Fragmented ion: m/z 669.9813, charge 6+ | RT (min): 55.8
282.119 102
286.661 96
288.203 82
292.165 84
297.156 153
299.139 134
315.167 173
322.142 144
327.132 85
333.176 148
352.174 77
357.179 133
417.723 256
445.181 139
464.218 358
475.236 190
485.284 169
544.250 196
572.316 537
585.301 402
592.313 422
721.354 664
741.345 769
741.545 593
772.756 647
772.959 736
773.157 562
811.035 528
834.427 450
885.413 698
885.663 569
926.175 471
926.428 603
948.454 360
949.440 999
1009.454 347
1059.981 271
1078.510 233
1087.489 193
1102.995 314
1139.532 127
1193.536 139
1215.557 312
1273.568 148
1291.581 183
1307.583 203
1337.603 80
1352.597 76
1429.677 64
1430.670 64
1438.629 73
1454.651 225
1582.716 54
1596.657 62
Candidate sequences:
  GVSAYSGHYIAHVKDPQSGEWYKFNDEDIEKMEGK	90%
Chemical formula: C179H260N46O58S | Theoretical neutral mass: 4013.8530 Da | Share of listed intensity explained: 30% | Cleavages seen: 13 of 34 | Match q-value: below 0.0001 | From protein: Ubiquitin carboxyl-terminal hydrolase 48 (Usp48, Q3V0C5) | Residues: 346-380 | Protein's organism: Mus musculus | Precursor neutral mass: 4013.844 Da
Assigned peaks:
| m/z | ion |
|---|---|
| 282.119 | internal SGH |
| 297.156 | b4-18 |
| 315.167 | b4 |
| 322.142 | internal SAY |
| 333.176 | y3 |
| 352.174 | y6-18^2 |
| 417.723 | y7^2 |
| 445.181 | internal YSGH |
| 464.218 | y4 |
| 475.236 | y8^2 |
| 592.313 | y5 |
| 721.354 | y6 |
| 834.427 | y7 |
| 1078.510 | y9 |
| 1102.995 | y18^2 |
| 1193.536 | y10 |
| 1215.557 | y20^2 |
| 1307.583 | y11 |
| 1454.651 | y12 |

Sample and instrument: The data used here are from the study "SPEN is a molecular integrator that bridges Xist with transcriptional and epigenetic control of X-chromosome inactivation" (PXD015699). Sampled organism(s): Mus musculus. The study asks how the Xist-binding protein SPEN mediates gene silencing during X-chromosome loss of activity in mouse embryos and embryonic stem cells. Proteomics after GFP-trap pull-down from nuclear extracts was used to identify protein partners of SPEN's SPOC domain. Sample conditions: material: nuclear extract; extract: GFP-trap immunoprecipitate. For digestion, trypsin was used. How were the spectra acquired? On Q Exactive HF-X, using HCD.